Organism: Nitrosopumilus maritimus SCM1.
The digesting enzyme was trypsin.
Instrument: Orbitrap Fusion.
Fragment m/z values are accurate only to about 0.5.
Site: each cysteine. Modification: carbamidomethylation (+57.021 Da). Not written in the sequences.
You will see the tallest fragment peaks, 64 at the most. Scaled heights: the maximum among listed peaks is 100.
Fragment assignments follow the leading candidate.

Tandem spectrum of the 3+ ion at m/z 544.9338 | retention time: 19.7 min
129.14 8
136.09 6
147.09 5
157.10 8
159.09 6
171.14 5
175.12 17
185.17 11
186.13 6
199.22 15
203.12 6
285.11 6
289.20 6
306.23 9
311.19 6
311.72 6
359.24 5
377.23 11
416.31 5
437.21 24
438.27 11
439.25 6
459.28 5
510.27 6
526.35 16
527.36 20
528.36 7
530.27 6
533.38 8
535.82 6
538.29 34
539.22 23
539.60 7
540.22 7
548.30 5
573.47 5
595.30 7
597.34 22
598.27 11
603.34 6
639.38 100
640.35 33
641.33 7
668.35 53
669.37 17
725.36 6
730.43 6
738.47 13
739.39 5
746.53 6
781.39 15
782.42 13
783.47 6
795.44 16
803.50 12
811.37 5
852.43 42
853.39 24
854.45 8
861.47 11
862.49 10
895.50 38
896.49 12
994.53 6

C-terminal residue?
R (arginine).

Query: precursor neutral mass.
The expression (m/z − 1.00728) × 3 evaluates to 1631.780 Da.

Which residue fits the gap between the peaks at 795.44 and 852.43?
The two peaks differ by 56.99; this matches glycine (G), residue mass 57.02.

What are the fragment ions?
* 639.38 = y5
* 668.35 = b7
* 852.43 = y8
* 895.50 = b10
* 538.29 = y4
* 640.35 = y5 13C
* 437.21 = y3
* 853.39 = y8 13C
* 597.34 = b6
* 175.12 = y1
* 669.37 = b7 13C
* 795.44 = y7
* 526.35 = b5
* 781.39 = b8
* 738.47 = y6
* 896.49 = b10 13C
* 598.27 = b6 13C
* 306.23 = y2
* 289.20 = y2-NH3
* 203.12 = a2
* 994.53 = b11
* 548.30 = b12++
* 739.39 = y6 13C

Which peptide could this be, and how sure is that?
TESHAAAIGGVTTMMR (prob. 0.99)

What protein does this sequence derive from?
Dihydropyrimidinase (Nmar_0214, A9A2Y2), residues 74 to 89.

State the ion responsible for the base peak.
m/z 639.38, ion y5, the last 5 residues (TTMMR), charge 1+.

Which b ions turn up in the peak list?
b5, b6, b7, b8, b10, b11 and b12.